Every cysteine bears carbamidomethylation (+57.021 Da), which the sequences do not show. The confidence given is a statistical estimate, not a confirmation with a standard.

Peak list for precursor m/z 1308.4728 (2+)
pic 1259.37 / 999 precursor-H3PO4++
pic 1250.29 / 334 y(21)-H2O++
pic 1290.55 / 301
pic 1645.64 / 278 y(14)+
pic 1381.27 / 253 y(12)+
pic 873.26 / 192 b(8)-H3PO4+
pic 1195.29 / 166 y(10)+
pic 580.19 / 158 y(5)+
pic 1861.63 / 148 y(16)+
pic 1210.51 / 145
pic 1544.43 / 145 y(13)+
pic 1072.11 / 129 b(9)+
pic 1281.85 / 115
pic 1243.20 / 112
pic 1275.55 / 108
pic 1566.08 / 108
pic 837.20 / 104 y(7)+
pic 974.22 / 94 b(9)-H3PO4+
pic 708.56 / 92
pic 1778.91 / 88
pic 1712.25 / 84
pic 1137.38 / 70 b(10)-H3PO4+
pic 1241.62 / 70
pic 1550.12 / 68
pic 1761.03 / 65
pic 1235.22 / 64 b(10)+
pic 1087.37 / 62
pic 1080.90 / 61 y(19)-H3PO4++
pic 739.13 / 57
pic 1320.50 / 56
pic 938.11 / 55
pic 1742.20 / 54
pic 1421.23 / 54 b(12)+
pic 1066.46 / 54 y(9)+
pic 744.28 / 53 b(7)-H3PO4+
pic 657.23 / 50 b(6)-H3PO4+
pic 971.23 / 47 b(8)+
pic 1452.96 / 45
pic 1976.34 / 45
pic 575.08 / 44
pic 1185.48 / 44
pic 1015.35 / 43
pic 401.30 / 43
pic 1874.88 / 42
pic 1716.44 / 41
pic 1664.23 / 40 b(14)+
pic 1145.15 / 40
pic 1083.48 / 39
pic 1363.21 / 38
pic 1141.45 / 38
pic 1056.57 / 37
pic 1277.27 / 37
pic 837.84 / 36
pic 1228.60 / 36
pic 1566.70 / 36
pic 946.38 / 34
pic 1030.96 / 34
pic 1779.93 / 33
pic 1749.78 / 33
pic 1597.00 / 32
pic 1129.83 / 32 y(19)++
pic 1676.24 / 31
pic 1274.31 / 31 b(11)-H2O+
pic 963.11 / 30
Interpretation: VEEDS(ph)DSETYGEENDEQGNFSR
Certainty: probable, 85%
Close rivals: VEEDSDS(ph)ETYGEENDEQGNFSR (unlikely, 5%)
Molecular formula: C101H147N28O52P
Error: -5.6 ppm
Explained intensity: 58%
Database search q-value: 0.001
Taxon: Mus musculus
Measured neutral mass: 2614.931 Da

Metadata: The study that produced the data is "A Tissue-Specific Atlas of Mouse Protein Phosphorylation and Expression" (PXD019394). The biological source of the sample is Mus musculus. Sample conditions: run type: fraction series; material: testis; extract: phosphopeptides, SCX-IMAC enrichment; fraction: 4. Proteins were proteolysed with trypsin. Instrument: LTQ Orbitrap; fragmentation: CID. Low-resolution MS/MS; allow 0.5 m/z on fragment masses.